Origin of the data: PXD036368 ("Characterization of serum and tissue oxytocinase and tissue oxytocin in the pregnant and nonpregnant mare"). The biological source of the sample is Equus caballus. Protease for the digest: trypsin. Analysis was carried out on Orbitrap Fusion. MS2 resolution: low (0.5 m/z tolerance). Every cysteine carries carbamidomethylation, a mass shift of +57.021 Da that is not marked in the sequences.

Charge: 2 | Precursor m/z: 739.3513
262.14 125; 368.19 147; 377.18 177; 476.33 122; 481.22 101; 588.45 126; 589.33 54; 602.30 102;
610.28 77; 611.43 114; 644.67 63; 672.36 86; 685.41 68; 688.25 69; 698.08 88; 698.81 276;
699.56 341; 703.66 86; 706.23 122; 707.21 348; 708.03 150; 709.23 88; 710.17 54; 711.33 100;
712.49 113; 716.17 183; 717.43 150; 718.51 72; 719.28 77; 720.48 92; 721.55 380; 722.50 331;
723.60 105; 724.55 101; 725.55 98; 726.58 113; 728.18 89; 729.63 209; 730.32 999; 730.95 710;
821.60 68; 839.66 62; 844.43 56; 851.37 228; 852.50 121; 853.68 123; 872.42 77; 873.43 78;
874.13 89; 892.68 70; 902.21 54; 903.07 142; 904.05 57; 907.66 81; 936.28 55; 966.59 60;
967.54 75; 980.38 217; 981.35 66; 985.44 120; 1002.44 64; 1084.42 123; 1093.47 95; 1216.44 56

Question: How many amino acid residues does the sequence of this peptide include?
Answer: It has 12 residues.

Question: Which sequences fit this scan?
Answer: QQQLEDM(ox)IVDSR, confident, 99%

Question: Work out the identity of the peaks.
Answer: 262.14 (y2), 368.19 (b3-NH3), 377.18 (y3), 476.33 (y4), 481.22 (b4-NH3), 589.33 (y5), 610.28 (b5-NH3), 611.43 (y10 2+), 719.28 (y6-NH3), 730.32 (precursor-H2O 2+), 851.37 (y7), 852.50 (y7 isotope), 872.42 (b7-NH3), 980.38 (y8), 981.35 (y8 isotope), 985.44 (b8-NH3), 1002.44 (b8), 1084.42 (b9-NH3), 1093.47 (y9), 1216.44 (b10)

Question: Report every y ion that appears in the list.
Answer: y2, y3, y4, y5, y7, y8, y9 and y10.

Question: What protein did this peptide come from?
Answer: Utrophin (UTRN, A0A9L0R0C1), residues 2331 to 2342.